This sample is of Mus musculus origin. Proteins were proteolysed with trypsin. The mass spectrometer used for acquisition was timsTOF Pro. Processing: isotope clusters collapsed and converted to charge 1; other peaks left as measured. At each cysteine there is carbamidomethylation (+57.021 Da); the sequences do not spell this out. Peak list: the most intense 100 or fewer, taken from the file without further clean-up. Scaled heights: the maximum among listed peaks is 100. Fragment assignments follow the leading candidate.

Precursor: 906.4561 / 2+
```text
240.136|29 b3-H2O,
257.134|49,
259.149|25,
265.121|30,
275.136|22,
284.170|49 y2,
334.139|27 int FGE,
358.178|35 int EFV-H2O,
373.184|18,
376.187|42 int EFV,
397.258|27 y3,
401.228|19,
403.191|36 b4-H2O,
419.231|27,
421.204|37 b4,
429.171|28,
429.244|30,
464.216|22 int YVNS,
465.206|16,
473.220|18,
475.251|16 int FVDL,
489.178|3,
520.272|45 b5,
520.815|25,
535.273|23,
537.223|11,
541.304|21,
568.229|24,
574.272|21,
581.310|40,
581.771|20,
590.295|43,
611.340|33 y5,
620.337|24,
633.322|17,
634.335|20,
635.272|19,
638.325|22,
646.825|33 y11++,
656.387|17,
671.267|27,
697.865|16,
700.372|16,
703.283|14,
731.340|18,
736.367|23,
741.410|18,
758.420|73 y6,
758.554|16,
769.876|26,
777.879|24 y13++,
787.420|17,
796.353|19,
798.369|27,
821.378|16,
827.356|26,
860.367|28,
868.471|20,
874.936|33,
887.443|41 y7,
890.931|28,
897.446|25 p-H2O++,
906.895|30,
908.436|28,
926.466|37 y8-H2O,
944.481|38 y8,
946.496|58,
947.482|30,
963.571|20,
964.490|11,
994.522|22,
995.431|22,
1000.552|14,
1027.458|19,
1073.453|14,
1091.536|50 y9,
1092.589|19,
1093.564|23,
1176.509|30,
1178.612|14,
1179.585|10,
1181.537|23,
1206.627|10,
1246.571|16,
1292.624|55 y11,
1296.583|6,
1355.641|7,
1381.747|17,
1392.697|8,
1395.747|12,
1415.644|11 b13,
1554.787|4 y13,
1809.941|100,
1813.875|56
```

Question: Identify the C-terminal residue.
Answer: It is lysine (K).

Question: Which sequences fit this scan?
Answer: GVTYVNSFGEFVDLHK
Confidence in the match: 99%
Other possibilities: n/a

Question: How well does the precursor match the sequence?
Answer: Expected m/z 906.4518; deviation +4.8 ppm.

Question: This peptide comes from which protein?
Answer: Thioredoxin reductase 3 (Txnrd3, Q99MD6), residues 277 to 292.

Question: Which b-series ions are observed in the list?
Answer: b4, b5 and b13.

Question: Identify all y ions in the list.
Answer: y2, y3, y5, y6, y7, y8, y9, y11 and y13.